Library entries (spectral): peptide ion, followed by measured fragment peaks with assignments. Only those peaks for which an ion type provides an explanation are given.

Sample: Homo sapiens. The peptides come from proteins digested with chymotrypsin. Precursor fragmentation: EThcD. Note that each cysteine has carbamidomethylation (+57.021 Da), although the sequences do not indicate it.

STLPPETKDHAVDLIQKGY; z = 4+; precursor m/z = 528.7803
    479.24 : 22 "z4"
    513.30 : 26 "c5"
    524.28 : 24 "precursor-H2O++++"
    562.29 : 50 "c10++"
    642.35 : 73 "c6"
    647.35 : 29 "c12++"
    650.02 : 41 "c18+++"
    736.39 : 48 "z13++"
    736.89 : 54 "z13++ M+1"
    743.39 : 30 "c7"
    800.91 : 39 "z14++"
    817.94 : 55 "c15++"
    857.45 : 100 "y15++"
    871.49 : 36 "c8"
    881.97 : 73 "c16++"
    954.50 : 22 "z17++"
    986.52 : 30 "c9"
    990.54 : 51 "z9"
    1472.78 : 20 "z13+H"
Assignment confidence: near certain, 99%